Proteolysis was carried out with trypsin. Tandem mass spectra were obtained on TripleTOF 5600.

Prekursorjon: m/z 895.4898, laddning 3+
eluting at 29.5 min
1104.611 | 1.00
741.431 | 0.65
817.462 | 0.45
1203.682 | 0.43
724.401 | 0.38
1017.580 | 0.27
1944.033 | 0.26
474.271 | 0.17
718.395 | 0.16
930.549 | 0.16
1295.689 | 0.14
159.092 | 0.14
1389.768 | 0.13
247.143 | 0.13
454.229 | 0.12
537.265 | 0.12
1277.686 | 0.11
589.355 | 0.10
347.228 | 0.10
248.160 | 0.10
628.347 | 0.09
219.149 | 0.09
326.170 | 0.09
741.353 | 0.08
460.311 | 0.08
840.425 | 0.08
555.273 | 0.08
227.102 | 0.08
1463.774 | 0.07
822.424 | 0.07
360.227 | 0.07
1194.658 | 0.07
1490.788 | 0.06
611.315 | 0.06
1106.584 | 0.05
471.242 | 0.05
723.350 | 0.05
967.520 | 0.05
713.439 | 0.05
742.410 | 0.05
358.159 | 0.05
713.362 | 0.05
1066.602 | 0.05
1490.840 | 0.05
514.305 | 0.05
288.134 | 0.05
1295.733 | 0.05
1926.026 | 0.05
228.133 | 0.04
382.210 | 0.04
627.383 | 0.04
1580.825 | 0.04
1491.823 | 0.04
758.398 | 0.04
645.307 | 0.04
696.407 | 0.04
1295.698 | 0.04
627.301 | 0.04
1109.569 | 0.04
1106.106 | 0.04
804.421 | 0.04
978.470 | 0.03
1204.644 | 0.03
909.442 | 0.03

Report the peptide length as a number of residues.
24 residues.

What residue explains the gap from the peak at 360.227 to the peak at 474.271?
The separation is 114.044, consistent with asparagine (N) at residue mass 114.043.

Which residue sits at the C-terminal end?
Lysine, symbol K.

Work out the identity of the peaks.
W immonium = 159.092; a(2) = 219.149; int(PE) = 227.102; int(LN) = 228.133; b(2) = 247.143; y(2) = 248.160; int(TW) = 288.134; int(PEV) = 326.170; y(3) = 347.228; int(VEE) = 358.159; b(3) = 360.227; int(LNPG) = 382.210; int(PEVQ) = 454.229; y(4) = 460.311; int(IVEE) = 471.242; b(4) = 474.271; int(PEVQT) = 555.273; y(5) = 589.355; b(6)-NH3 = 611.315; b(6) = 628.347; y(6) = 718.395; b(7)-NH3 = 724.401; int(PEVQTW) = 741.353; b(7) = 741.431; y(7) = 817.462; y(8) = 930.549; b(9) = 967.520; y(9) = 1017.580; b(10) = 1066.602; y(10) = 1104.611; y(20)^2 = 1106.106; b(11) = 1194.658; y(11) = 1203.682; b(12)-H2O = 1277.686; b(12) = 1295.698; y(12) = 1389.768; b(13)-H2O = 1463.774; y(13) = 1490.788; b(14) = 1580.825; y(17)-H2O = 1926.026; y(17) = 1944.033

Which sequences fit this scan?
FVLNPGIPEVQTWVSSIVEEIVTK (firm, 99%)

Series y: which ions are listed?
y2, y3, y4, y5, y6, y7, y8, y9, y10, y11, y12, y13, y17 and y20.

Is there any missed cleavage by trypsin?
None.

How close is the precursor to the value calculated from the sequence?
Since the calculated m/z is 895.4897, the error works out to +0.1 ppm.